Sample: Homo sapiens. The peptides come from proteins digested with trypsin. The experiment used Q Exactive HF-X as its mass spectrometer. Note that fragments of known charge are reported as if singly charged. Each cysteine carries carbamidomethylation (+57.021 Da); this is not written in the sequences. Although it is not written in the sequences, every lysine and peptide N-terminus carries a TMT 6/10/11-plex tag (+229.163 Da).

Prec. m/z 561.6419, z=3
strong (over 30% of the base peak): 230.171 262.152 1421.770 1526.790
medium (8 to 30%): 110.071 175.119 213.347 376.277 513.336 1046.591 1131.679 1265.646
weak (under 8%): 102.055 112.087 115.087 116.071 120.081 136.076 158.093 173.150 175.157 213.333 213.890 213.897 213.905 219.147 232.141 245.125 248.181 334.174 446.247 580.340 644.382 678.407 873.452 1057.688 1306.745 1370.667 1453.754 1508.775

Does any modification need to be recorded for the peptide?
No modification to report.

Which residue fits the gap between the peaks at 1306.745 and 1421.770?
The match is aspartate (D): gap 115.025, residue mass 115.027.

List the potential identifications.
SEEGKGIFDSR - 99%

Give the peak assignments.
immonium E 102.06, immonium R-NH3 112.09, immonium F 120.08, y1-NH3 158.09, y1 175.12, whole tag 230.17, y2-NH3 245.13, y2 262.15, b2 446.25, b7++ 580.34, b6 1046.59, b8 1306.75, b9 1421.77

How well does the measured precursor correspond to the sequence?
Error in ppm: -0.1 (calculated m/z 561.6420).

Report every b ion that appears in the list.
b2, b6, b7, b8 and b9.

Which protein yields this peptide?
ATP-dependent 6-phosphofructokinase, muscle type (PFKM, P08237), residues 645 to 655.

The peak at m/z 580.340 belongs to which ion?
m/z 580.340 is b7++: the first 7 residues (SEEGKGI), charge 2+.